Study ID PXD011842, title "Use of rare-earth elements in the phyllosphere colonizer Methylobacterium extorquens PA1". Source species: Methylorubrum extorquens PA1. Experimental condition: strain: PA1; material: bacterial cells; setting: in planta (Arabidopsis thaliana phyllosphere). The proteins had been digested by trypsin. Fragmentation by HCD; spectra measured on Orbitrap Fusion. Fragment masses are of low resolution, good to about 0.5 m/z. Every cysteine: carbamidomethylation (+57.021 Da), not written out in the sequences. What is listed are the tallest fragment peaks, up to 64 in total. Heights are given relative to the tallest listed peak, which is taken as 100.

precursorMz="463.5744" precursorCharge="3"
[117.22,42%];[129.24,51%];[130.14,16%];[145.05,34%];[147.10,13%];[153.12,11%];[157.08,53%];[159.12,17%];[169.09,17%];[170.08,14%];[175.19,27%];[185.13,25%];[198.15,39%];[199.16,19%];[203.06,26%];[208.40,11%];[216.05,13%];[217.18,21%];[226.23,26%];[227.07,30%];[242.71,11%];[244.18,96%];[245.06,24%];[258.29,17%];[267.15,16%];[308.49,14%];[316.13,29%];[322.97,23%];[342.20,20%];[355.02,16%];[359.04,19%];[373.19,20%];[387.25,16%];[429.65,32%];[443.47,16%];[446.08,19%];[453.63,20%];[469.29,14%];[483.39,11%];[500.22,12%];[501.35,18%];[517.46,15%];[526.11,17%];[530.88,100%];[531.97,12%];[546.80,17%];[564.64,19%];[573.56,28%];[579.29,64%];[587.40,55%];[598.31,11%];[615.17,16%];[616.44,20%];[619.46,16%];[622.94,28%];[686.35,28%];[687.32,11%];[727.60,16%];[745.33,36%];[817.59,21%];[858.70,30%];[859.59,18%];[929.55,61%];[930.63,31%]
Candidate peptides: {"GSALMALEDKEPK": "99%"}
Mass error: -0.2 ppm | Bond coverage: 10 of 12 | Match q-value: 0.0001 | Species: Methylorubrum extorquens | Order not shown by the fragments: G1-S2, K10-E11
Peak annotations: 530.88 -> y9^2, 244.18 -> y2, 929.55 -> y8, 587.40 -> y10^2, 129.24 -> y1-H2O, 117.22 -> a2, 198.15 -> b3-H2O, 745.33 -> y6, 145.05 -> b2, 429.65 -> y7^2, 930.63 -> y8+i, 858.70 -> y7, 573.56 -> b11^2, 622.94 -> y11^2, 226.23 -> y2-H2O, 322.97 -> b7^2, 373.19 -> y3 or y6^2, 616.44 -> y5, 859.59 -> y7+i, 501.35 -> y4, 387.25 -> b8^2, 147.10 -> y1, 216.05 -> b3, 598.31 -> y5-H2O, 483.39 -> y4-H2O